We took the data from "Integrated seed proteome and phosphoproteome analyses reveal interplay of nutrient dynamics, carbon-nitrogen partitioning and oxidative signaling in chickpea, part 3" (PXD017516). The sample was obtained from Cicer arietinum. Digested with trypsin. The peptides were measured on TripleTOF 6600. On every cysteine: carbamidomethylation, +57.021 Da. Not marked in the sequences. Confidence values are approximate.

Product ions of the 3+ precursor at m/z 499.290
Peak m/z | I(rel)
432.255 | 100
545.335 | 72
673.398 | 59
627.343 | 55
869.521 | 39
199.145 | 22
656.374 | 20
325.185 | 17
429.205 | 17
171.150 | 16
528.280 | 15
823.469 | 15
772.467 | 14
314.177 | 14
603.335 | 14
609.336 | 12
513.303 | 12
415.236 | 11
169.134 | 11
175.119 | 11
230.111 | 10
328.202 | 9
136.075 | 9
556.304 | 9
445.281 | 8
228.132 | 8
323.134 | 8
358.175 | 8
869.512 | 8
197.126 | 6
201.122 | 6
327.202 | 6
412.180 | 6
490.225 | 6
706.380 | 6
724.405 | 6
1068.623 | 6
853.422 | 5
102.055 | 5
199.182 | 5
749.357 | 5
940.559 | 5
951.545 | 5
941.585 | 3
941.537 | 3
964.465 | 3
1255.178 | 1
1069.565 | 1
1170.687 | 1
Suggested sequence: VVQTQAPVQLGSLR
Posterior probability: 0.99
Could also be: n/a
Formula: C65H114N20O20
Calculated mass: 1494.8518 Da
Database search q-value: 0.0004
Fragment matches: a2 = 171.150, y1 = 175.119, b2 = 199.145, int(SL) = 201.122, int(VQ) = 228.132, int(PVQ) = 325.185, b3 = 327.202, y6-H2O++ = 328.202, int(QTQ) = 358.175, y4-NH3 = 415.236, y4 = 432.255, y5 = 545.335, b5 = 556.304, b6-H2O = 609.336, b6 = 627.343, y6-NH3 = 656.374, y6 = 673.398, b7-H2O = 706.380, b7 = 724.405, y7 = 772.467, b8 = 823.469, y8 = 869.521, y9 = 940.559, b9 = 951.545, y10 = 1068.623